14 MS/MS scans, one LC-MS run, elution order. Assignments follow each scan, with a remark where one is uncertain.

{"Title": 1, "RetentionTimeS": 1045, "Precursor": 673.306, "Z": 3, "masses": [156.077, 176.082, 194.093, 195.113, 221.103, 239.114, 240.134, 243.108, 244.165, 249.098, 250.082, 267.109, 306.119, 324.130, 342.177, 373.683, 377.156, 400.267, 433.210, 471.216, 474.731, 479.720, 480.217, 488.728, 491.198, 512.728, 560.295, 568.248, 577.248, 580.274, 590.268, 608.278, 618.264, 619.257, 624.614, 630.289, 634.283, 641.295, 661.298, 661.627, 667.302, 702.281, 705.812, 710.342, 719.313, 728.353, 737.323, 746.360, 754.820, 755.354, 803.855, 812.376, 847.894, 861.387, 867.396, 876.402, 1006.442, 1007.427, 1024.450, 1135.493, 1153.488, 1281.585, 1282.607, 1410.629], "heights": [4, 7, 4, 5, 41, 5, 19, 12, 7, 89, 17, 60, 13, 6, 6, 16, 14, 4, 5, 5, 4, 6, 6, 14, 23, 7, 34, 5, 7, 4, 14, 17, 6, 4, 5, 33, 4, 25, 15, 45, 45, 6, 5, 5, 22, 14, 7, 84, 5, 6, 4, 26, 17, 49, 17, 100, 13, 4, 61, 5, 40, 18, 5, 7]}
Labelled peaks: nothing assigned
Sequence: unknown
Measured neutral mass: 2016.896 Da

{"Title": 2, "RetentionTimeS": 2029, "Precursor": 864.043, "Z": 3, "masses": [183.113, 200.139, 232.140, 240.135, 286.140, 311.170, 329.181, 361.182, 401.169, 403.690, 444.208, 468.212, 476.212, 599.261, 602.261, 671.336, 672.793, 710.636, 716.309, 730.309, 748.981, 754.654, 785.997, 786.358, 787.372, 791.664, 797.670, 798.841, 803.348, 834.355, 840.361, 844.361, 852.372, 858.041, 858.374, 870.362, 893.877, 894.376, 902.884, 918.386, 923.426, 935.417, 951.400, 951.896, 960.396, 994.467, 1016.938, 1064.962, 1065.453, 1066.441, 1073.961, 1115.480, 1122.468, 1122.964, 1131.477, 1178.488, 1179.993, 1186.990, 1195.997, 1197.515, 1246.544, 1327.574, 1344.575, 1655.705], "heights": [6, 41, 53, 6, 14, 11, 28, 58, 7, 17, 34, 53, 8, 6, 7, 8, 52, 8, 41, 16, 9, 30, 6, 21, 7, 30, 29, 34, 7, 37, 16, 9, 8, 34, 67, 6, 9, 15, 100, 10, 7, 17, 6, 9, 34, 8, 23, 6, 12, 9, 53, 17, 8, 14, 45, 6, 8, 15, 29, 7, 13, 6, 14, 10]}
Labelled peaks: nothing assigned
Sequence: unidentified
Measured neutral mass: 2589.107 Da

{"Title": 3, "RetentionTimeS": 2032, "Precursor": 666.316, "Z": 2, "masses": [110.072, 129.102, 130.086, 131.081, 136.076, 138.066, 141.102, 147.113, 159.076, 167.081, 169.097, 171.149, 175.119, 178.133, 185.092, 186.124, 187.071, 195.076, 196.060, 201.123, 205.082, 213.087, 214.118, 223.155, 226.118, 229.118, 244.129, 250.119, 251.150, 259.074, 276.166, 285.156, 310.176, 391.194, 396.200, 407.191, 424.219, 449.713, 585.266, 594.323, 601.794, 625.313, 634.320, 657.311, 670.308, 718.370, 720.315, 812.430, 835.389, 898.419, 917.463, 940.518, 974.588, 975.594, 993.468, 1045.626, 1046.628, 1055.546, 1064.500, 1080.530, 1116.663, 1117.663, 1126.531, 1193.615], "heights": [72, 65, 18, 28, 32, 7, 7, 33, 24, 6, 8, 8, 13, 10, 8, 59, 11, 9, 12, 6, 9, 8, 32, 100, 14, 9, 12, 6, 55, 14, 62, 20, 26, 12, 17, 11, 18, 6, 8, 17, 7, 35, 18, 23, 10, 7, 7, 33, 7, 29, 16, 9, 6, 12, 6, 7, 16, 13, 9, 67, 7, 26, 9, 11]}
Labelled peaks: y1-H2O (129.10), y1-NH3 (130.09), immonium Y (136.08), y1 (147.11), b2-CH4SO (213.09), b2-H2O (259.07), int. GIN (285.16), y2 (310.18), int. DKF (391.19), y3-NH3 (407.19), y3 (424.22), y5 (594.32), y10²⁺ (601.79), p-CH4SO²⁺ (634.32), p-H2O²⁺ (657.31), y7 (812.43), y8 (940.52), y9 (1055.55)
Sequence: EM(ox)DKFAGINYK
Reliability: almost certain
Molecular formula: C59H90N14O19S
Explained intensity: 29%
Measured neutral mass: 1330.617 Da

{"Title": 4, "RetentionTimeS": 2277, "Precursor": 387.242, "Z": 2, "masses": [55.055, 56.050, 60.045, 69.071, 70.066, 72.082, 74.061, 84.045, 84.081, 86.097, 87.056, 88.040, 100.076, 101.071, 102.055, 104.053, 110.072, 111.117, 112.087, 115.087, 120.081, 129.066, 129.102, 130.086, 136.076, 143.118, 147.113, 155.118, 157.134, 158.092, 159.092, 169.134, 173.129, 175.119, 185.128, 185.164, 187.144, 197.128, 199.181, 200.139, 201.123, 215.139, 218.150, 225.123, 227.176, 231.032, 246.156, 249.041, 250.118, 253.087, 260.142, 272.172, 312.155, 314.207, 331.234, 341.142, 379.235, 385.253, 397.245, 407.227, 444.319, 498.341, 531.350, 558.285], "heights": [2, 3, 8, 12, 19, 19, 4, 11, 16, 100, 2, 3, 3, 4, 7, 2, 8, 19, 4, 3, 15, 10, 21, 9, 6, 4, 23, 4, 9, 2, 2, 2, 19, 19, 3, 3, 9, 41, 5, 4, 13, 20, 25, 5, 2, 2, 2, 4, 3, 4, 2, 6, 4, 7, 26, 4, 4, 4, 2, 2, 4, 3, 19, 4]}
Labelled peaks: immonium S (60.05), immonium E-H2O (84.05), immonium K-NH3 (84.08), immonium L/I (86.10), a1 (102.06), y1-H2O (129.10), y1-NH3 (130.09), y1 (147.11), int. LA-CO (157.13), int. LA (185.13), int. IL-CO (199.18), y2-H2O (200.14), y2-NH3 (201.12), a2 (215.14), y2 (218.15), b2-H2O (225.12), int. IL (227.18), b3-H2O (312.16), y3-NH3 (314.21), y3 (331.23), y4 (444.32), y5 (531.35)
Sequence: EISILAK
Reliability: highly likely
Molecular formula: C35H64N8O11
Explained intensity: 54%
Measured neutral mass: 772.469 Da

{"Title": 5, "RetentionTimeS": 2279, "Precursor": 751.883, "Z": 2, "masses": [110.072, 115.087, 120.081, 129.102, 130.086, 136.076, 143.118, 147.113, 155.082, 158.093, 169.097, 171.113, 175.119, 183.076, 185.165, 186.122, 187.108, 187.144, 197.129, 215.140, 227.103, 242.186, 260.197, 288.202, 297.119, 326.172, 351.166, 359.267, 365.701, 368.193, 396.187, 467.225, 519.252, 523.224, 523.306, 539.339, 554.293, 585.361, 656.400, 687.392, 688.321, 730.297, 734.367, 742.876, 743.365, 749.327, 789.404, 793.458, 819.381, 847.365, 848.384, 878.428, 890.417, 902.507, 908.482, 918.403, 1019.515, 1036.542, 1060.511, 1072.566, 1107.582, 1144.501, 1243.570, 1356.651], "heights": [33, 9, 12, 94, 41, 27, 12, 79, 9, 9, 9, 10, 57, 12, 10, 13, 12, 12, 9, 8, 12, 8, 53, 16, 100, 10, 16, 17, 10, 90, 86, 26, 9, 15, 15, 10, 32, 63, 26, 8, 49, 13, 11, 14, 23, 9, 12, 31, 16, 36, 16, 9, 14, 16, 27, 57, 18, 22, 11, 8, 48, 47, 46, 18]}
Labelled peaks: nothing assigned
Sequence: unidentified
Measured neutral mass: 1501.751 Da

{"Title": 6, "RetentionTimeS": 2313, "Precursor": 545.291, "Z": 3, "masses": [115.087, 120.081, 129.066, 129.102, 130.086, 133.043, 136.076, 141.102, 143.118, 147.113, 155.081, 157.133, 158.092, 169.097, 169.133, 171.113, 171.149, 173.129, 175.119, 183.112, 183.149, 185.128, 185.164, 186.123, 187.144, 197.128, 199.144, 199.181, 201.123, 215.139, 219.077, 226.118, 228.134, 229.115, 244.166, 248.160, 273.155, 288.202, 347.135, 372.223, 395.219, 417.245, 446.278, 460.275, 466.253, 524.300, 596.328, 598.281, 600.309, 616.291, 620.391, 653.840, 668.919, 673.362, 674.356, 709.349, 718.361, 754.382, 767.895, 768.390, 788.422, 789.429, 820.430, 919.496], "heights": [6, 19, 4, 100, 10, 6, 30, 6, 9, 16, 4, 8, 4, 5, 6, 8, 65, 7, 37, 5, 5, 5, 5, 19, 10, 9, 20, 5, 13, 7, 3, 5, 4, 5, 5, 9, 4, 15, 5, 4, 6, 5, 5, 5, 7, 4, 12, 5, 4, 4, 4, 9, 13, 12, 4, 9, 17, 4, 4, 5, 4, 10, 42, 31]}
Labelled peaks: immonium F (120.08), y1-NH3 (158.09), a2 (171.15), y1 (175.12), int. GK (186.12), b2 (199.14), y4²⁺ (273.16), y2 (288.20), int. SGKV (372.22), y3 (417.25), y8²⁺ (524.30), y10²⁺ (596.33), b11-H2O²⁺ (600.31), y11²⁺ (653.84), y5 (673.36), y12-H2O²⁺ (709.35), y12²⁺ (718.36), y13²⁺ (767.90), y13²⁺ M+1 (768.39), y6 (820.43), y7 (919.50)
Sequence: VVEDSGKVFQQELR
Reliability: almost certain
Molecular formula: C71H116N20O24
Explained intensity: 46%
Measured neutral mass: 1632.851 Da

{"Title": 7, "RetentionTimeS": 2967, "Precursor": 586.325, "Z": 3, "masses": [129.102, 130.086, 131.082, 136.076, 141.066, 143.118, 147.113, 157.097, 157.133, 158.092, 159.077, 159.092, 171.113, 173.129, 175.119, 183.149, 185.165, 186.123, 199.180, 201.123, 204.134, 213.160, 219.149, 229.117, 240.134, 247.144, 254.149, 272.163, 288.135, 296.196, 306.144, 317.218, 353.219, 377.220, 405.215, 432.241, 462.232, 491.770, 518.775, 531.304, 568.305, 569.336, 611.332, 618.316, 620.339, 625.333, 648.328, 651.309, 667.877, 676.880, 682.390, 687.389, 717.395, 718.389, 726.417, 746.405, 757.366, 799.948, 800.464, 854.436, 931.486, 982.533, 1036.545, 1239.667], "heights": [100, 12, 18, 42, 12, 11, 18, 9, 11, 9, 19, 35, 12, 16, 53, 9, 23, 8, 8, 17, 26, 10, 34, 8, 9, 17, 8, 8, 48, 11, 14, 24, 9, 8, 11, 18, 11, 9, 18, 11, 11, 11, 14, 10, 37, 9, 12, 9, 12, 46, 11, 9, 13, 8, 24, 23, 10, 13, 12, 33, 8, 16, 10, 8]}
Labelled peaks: y1-H2O (129.10), y1-NH3 (130.09), a2 (131.08), b2-H2O (141.07), int. IG-CO (143.12), y1 (147.11), b2 (159.08), int. IG (171.11), int. TV-CO (173.13), int. VI-CO (185.17), y2-H2O (186.12), int. TV (201.12), y2 (204.13), int. VI (213.16), int. FV-CO (219.15), int. DL (229.12), int. FV (247.14), int. IGT-H2O (254.15), int. IGT (272.16), b3-H2O (288.14), b3 (306.14), y3 (317.22), a4 (377.22), b4 (405.22), y4 (432.24), y9²⁺ (491.77), y12-H2O²⁺ (611.33), y12²⁺ (620.34), y13-H2O²⁺ (667.88), y13²⁺ (676.88), y6 (682.39), y14²⁺ (726.42), y15²⁺ (799.95), y8 (854.44), y9 (982.53), y12 (1239.67)
Sequence: GTFVIGTVKGDLHDIGK
Reliability: almost certain
Molecular formula: C79H129N21O24
Explained intensity: 64%
Measured neutral mass: 1755.953 Da

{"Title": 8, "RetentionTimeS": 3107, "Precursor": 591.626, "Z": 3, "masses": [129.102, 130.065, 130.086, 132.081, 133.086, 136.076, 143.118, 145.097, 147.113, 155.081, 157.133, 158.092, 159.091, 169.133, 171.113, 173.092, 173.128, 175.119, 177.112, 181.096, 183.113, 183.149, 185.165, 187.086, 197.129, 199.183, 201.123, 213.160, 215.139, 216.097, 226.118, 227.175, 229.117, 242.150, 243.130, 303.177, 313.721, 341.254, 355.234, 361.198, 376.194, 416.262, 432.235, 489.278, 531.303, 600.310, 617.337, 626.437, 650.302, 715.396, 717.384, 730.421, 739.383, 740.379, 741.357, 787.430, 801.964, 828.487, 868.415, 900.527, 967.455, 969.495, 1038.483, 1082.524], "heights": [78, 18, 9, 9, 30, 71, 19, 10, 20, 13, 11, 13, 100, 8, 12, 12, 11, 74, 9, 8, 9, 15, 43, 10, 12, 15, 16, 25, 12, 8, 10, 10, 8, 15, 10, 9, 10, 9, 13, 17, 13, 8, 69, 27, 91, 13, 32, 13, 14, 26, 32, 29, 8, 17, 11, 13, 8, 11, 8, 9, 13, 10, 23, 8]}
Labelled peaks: nothing assigned
Sequence: not identified
Measured neutral mass: 1771.856 Da

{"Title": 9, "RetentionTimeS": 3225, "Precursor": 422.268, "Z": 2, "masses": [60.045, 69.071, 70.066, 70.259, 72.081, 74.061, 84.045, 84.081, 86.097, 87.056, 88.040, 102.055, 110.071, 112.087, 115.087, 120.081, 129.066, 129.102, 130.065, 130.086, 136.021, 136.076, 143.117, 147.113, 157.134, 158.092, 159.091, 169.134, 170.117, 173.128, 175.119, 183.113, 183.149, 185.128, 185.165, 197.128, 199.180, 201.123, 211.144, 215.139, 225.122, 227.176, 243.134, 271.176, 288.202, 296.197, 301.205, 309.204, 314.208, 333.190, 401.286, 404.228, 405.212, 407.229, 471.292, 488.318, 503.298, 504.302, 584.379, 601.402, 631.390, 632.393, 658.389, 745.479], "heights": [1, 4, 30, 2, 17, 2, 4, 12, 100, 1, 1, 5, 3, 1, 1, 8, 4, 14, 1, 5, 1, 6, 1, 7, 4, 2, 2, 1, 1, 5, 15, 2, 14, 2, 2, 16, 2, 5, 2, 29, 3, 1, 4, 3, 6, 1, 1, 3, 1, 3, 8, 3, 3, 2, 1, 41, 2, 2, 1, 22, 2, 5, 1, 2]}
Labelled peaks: immonium S (60.05), immonium E-H2O (84.05), immonium L/I (86.10), a1 (102.06), immonium R-NH3 (112.09), y1-NH3 (158.09), int. IS-CO (173.13), y1 (175.12), int. IS-H2O (183.11), int. II-CO (199.18), int. IS (201.12), a2 (215.14), b2-H2O (225.12), int. II (227.18), b2 (243.13), y2-NH3 (271.18), y2 (288.20), int. IIS-H2O (296.20), y5²⁺ (301.21), int. IIS (314.21), y3 (401.29), y4-NH3 (471.29), y4 (488.32), y5-NH3 (584.38), y5 (601.40)
Sequence: EIISLLR
Reliability: almost certain
Molecular formula: C38H70N10O11
Explained intensity: 58%
Measured neutral mass: 842.521 Da

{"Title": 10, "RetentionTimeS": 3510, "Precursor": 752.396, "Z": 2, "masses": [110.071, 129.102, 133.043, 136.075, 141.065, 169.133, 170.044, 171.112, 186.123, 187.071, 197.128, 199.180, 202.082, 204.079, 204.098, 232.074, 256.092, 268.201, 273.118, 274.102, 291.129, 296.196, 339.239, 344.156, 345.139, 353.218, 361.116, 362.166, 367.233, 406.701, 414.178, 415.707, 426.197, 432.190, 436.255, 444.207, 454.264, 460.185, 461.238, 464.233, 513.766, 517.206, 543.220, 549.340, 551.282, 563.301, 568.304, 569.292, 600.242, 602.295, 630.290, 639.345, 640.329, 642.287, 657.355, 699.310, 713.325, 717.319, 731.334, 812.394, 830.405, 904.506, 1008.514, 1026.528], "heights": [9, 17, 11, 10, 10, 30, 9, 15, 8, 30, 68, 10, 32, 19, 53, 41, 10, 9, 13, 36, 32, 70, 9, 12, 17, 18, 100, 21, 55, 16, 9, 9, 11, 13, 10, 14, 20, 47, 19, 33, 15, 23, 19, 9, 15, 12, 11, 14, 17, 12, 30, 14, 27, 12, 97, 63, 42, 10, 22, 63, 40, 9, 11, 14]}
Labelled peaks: nothing assigned
Sequence: no peptide assigned
Measured neutral mass: 1502.777 Da

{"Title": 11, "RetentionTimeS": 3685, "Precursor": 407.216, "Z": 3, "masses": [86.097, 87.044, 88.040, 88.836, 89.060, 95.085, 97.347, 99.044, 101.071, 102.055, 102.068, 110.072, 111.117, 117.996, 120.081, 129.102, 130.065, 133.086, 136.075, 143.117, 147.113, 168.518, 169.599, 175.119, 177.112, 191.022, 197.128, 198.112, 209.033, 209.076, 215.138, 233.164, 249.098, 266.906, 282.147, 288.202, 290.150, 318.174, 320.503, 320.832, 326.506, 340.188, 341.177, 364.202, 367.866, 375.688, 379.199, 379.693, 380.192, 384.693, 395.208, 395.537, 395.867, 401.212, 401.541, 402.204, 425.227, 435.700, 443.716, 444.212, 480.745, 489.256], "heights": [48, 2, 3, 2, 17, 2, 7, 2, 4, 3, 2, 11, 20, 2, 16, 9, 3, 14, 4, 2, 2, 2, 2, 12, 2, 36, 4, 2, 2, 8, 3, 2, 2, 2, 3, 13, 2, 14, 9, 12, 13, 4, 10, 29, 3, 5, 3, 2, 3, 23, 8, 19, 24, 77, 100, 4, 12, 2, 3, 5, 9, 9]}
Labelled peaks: nothing assigned
Sequence: no reliable match
Measured neutral mass: 1218.626 Da

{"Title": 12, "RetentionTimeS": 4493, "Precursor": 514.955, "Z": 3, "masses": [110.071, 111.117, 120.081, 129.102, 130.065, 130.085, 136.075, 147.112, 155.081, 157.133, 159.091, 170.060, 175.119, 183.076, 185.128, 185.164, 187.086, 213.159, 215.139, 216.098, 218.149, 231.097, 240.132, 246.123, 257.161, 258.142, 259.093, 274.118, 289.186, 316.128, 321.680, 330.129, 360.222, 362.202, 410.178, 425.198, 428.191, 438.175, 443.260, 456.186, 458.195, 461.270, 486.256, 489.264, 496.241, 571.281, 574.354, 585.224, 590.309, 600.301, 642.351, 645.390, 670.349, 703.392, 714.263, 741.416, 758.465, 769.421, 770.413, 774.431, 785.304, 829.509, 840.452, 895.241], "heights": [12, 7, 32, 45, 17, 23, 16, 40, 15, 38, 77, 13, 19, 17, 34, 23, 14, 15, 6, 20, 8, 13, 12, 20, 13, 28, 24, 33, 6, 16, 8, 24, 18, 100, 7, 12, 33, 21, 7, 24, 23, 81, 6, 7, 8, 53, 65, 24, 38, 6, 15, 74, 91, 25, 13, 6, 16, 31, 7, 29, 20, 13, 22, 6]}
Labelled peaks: y1-H2O (129.10), y1-NH3 (130.09), y1 (147.11), y2 (218.15), y3 (289.19), y4 (360.22), b4 (458.20), y5 (489.26), b5 (571.28), y6 (590.31), a6 (642.35), b6 (670.35), y7 (703.39), b7 (769.42), y8 (774.43), b8 (840.45)
Sequence: DARDIVVALTEAAAK
Reliability: almost certain
Molecular formula: C66H115N19O23
Explained intensity: 30%
Measured neutral mass: 1541.843 Da

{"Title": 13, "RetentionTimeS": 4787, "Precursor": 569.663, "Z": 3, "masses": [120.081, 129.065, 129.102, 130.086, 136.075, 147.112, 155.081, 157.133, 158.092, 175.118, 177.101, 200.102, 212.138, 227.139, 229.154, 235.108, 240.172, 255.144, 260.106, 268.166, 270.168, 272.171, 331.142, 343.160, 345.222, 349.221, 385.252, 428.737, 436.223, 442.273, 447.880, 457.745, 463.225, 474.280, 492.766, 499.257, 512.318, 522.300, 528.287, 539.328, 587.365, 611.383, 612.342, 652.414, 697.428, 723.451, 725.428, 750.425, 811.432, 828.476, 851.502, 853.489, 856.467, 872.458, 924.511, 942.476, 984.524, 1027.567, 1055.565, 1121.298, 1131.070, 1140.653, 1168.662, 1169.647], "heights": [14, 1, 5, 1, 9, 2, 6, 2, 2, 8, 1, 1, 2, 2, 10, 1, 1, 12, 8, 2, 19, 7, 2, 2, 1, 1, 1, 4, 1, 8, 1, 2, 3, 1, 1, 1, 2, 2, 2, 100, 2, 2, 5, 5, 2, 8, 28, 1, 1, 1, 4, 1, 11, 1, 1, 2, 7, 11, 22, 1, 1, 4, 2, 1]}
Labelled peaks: int. PG (155.08), y1-NH3 (158.09), y1 (175.12), int. QA (200.10), y2-NH3 (255.14), int. MQ (260.11), int. IPG (268.17), y5²⁺ (270.17), y2 (272.17), int. MQA (331.14), y3 (385.25), b7²⁺ (428.74), y4 (442.27), b8²⁺ (492.77), b4 (499.26), y5-NH3 (522.30), b9²⁺ (528.29), y5 (539.33), b5 (612.34), y6 (652.41), a6 (697.43), y7 (723.45), b6 (725.43), a7 (828.48), y8 (851.50), b7 (856.47), b8 (984.52), a9 (1027.57), b9 (1055.57), a10 (1140.65), b10 (1168.66)
Sequence: NLRDLIMQAIPGIPR
Reliability: almost certain
Molecular formula: C75H131N23O20S
Explained intensity: 78%
Measured neutral mass: 1705.967 Da
Likely interfering peptide: RIELVNFSYLWLR [z=3] - y3 (474.28), b4 (512.32), y4 (587.37), b5 (611.38), y5 (750.43)

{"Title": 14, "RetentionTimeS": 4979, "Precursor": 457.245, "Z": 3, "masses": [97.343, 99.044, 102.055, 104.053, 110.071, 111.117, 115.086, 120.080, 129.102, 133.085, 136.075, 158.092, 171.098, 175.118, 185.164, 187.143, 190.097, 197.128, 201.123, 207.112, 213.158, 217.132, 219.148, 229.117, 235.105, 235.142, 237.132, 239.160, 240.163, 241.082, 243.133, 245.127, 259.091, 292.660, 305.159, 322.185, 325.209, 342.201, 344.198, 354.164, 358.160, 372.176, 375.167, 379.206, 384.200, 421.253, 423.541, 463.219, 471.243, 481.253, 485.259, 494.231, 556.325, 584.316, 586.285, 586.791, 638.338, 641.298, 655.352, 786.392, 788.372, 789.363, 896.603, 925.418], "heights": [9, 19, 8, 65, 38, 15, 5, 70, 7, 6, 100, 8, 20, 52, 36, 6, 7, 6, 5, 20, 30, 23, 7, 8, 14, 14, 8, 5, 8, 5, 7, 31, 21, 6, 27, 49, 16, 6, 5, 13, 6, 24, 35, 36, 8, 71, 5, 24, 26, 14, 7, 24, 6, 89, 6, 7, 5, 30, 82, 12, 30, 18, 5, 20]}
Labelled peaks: immonium E (102.06), immonium M (104.05), immonium F (120.08), immonium Y (136.08), y1-NH3 (158.09), y1 (175.12), a2 (185.16), int. VE-CO (201.12), int. AY-CO (207.11), b2 (213.16), int. VE (229.12), int. AY (235.11), int. EE-H2O (241.08), int. EL (243.13), int. EE (259.09), y4²⁺ (292.66), y2-NH3 (305.16), y2 (322.19), b3 (342.20), int. EEL-H2O (354.16), int. VEE (358.16), int. EEL (372.18), y3 (421.25), b4 (471.24), y4 (584.32), y5 (655.35)
Sequence: LVEELMAYVFR
Reliability: almost certain
Molecular formula: C64H100N14O17S
Explained intensity: 61%
Measured neutral mass: 1368.713 Da

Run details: The material is from Moorella thermoacetica ATCC 39073. Sample conditions: strain: ATCC 39073; material: spores; treatment: sporulation at 55 °C; medium: meat liver agar; extract: total spore protein extract. Peptides were produced with trypsin as the protease. Setup: Exactive Plus, HCD.